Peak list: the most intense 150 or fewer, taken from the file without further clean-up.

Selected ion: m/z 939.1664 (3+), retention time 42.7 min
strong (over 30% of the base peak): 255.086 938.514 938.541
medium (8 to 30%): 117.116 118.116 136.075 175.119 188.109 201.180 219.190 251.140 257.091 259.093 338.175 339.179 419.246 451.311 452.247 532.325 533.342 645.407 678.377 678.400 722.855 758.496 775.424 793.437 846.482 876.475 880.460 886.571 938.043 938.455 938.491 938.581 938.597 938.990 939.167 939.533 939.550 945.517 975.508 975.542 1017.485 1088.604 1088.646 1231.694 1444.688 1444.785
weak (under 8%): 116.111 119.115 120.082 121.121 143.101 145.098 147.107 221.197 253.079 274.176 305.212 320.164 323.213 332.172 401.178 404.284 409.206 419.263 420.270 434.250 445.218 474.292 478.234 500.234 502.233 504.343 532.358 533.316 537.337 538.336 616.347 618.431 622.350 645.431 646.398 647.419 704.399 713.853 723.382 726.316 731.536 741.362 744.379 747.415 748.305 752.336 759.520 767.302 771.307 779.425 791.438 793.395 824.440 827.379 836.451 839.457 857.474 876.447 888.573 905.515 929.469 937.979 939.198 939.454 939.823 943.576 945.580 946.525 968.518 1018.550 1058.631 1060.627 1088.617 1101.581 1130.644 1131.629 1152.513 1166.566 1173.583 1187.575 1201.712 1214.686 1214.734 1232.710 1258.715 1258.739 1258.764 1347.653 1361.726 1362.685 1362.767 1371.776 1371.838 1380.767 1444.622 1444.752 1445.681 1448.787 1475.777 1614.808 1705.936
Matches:
- (itraq8)-NITAGDVLIGLPSSGVHSN(deam)GFSLVR: 98%
Molecular formula: C117[13C]7H203N34[15N]O39; Precursor mass error: -14.5 ppm; Explained intensity: 21%; Bonds covered: 17 of 24; Measured neutral mass: 2814.477 Da; Order not shown by the fragments: T3-A4, G5-D6, G15-V16, G20-F21, S22-V24
Labelled peaks: 116.11: reporter; 117.12: reporter; 118.12: reporter; 119.12: reporter; 121.12: reporter; 175.12: y1; 305.21: whole tag; 419.26: b1; 474.29: y4; 504.34: a2; 532.33: b2; 616.35: b3-NH3; 678.40: y6; 704.40: b4; 713.85: y14-H2O 2+; 722.86: y14 2+; 775.42: y7-H2O; 779.43: y15 2+; 793.44: y7; 876.48: b6; 880.46: y8; 968.52: b17 2+; 975.54: b7; 1017.49: y9; 1060.63: a8; 1088.62: b8; 1173.58: y11; 1201.71: b9; 1258.74: b10; 1347.65: y13; 1371.84: b11; 1444.69: y14; 1445.68: y14 isotope; 1614.81: y16

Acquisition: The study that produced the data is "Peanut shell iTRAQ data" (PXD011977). Derived from Arachis hypogaea. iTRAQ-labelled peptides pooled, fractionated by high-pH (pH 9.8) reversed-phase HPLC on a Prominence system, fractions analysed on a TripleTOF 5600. Experimental condition: run type: fraction series; material: shell; extract: high-pH reversed-phase peptide fraction; itraq channels: mixed treatment conditions. enzyme=trypsin. MS instrument: TripleTOF 5600.